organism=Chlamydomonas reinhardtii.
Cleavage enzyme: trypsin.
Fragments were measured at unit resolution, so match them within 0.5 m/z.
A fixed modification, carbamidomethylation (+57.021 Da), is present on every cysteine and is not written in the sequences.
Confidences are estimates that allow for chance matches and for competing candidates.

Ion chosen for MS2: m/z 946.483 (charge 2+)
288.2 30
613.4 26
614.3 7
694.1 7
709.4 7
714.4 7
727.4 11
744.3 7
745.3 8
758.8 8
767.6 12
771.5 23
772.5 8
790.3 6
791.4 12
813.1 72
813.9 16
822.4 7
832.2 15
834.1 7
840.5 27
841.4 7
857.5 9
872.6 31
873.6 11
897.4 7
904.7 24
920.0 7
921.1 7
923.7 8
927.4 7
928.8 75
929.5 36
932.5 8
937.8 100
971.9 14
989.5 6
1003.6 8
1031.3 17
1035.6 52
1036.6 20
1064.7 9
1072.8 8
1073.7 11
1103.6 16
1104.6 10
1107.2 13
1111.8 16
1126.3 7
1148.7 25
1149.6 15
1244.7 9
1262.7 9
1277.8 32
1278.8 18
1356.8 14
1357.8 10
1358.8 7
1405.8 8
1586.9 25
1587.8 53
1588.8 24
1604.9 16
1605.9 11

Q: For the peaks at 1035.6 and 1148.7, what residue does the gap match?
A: The observed gap, 113.1, agrees with the residue mass of leucine or isoleucine (L/I), 113.1.

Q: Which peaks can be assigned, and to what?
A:
y2: 288.2
y5: 613.4
y5 isotope: 614.3
y6: 714.4
b6-NH3: 727.4
b6: 744.3
y13++: 767.6
y7: 771.5
y7 isotope: 772.5
y14++: 832.2
b7-NH3: 840.5
b7-NH3 isotope: 841.4
b7: 857.5
y8: 872.6
y8 isotope: 873.6
p-H2O++: 937.8
b8-NH3: 1003.6
y9: 1035.6
y9 isotope: 1036.6
b9-H2O: 1103.6
y10: 1148.7
y10 isotope: 1149.6
b11-NH3: 1262.7
y11: 1277.8
y11 isotope: 1278.8
y12: 1405.8
b14-H2O: 1586.9
b14-NH3: 1587.8
b14-NH3 isotope: 1588.8
b14: 1604.9
b14 isotope: 1605.9

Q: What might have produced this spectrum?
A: {"QTEQKEIYTGTPIDLR": 0.99}